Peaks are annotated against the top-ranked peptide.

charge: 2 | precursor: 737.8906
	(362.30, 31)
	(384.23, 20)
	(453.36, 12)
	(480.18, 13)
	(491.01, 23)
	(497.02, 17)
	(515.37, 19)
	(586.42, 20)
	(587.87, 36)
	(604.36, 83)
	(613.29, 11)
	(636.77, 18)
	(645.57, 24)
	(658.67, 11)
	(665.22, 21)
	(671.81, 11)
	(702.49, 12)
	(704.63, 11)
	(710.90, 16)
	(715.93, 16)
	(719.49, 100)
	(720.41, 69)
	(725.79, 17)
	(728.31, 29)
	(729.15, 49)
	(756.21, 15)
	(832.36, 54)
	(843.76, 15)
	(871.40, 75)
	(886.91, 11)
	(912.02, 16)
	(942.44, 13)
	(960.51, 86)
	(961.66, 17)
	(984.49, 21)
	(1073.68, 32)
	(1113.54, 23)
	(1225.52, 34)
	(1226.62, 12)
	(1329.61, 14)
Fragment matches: y3+ (362.30) | y4+ (491.01) | y5+ (604.36) | y6+ (719.49) | y7+ (832.36) | y8+ (960.51) | y9+ (1073.68) | y10++ (587.87) | y11++ (645.57) | y12++ (702.49) | b5+ (515.37) | b7+ (756.21) | b8+ (871.40) | b9+ (984.49) | b10+ (1113.54) | y5-H2O+ (586.42) | y8-H2O+ (942.44) | b4-H2O+ (384.23) | b5-H2O+ (497.02) | p-H2O++ (729.15) | y8+ M+1 (961.66)
Proposed sequence: ANDTIKIDLETNK (99%)
Mods: none
Molecular formula: C62H107N17O24
Explained intensity: 68%
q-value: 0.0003
Measured neutral mass: 1473.767 Da

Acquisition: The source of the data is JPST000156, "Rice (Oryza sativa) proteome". The analysed material came from Oryza sativa. Recorded for this sample: material: undifferentiated cultured cells; extract: tryptic digest. Digestion was done with trypsin. Instrument: LTQ Orbitrap. Expect fragment mass errors of up to 0.5 m/z.